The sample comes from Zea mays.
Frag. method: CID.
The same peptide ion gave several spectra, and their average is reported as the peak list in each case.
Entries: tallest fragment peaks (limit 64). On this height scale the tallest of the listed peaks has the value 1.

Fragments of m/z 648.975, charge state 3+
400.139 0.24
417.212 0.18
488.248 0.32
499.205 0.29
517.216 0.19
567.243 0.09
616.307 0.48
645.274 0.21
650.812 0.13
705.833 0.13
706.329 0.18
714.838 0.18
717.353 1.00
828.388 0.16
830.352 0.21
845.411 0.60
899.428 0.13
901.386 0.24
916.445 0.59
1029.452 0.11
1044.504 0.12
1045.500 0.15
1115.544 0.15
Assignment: NDSTVQGQAQAQTQAQNR (confident)
Calculated monoisotopic mass: 1943.9045 Da; Cleavages seen: 10 of 17; Order taken from the database: N1-V5, G7-Q8, Q16-R18
Ion assignments:
400.139 0.24 b4-H2O
417.212 0.18 y3
488.248 0.32 y4
499.205 0.29 b5-H2O
517.216 0.19 b5
567.243 0.09 ?
616.307 0.48 y5
645.274 0.21 b6
650.812 0.13 y12++
705.833 0.13 y13-H2O++
706.329 0.18 y13-NH3++
714.838 0.18 y13++
717.353 1.00 y6
828.388 0.16 y7-NH3
830.352 0.21 b8
845.411 0.60 y7
899.428 0.13 y8-NH3
901.386 0.24 b9
916.445 0.59 y8
1029.452 0.11 b10
1044.504 0.12 y9
1045.500 0.15 y9 13C
1115.544 0.15 y10